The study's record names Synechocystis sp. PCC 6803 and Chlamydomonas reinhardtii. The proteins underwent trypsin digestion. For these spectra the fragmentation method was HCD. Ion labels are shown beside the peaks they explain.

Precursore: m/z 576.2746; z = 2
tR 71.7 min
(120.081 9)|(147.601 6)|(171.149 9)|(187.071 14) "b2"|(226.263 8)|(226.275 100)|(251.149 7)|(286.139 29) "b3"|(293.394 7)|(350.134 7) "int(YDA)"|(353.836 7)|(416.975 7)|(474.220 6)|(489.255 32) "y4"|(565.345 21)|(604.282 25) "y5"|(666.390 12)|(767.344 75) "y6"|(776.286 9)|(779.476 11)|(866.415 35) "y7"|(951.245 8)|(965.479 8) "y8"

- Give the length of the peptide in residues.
  Length: 10 residues.

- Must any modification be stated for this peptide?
  No modifications to list.

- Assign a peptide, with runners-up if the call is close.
  ADVVYDAWGR, fairly confident

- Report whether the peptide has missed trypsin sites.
  It has none.